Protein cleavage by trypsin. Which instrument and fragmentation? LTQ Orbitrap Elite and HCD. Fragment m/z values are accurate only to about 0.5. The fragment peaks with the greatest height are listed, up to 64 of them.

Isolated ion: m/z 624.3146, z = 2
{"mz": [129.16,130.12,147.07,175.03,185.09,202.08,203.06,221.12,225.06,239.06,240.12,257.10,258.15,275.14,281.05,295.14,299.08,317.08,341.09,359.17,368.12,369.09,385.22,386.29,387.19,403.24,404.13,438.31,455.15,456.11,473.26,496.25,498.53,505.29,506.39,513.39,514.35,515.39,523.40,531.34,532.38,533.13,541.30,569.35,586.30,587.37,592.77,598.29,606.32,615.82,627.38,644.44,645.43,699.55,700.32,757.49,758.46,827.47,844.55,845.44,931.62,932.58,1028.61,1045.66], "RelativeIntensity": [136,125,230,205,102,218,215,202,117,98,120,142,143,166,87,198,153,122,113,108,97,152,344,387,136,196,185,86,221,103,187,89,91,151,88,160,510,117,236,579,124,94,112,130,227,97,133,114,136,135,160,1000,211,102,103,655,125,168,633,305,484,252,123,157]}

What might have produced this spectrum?
DSNSSLLQQQK (very strong, 99%)

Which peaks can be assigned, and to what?
129.16 y1-H2O
147.07 y1
175.03 a2
185.09 b2-H2O
203.06 b2
258.15 y2-NH3
275.14 y2
299.08 b3-H2O
317.08 b3
385.22 y3-H2O
386.29 b4-H2O or y3-NH3
403.24 y3
404.13 b4
473.26 b5-H2O
513.39 y4-H2O
514.35 y9-H2O 2+ or y4-NH3
523.40 y9 2+
531.34 y4
532.38 y4 isotope
586.30 b6-H2O
587.37 b6-H2O isotope
627.38 y5-NH3
644.44 y5
645.43 y5 isotope
700.32 b7-NH3
757.49 y6
758.46 y6 isotope
827.47 b8-H2O or y7-NH3
844.55 y7
931.62 y8
932.58 y8 isotope
1028.61 y9-NH3
1045.66 y9

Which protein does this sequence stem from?
Magnesium transporter MgtE intracellular domain-containing protein (Ccel_2046, B8I3P9, Ruminiclostridium cellulolyticum), residues 138 to 148.

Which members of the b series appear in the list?
b2, b3 and b4.

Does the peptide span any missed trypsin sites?
None were missed.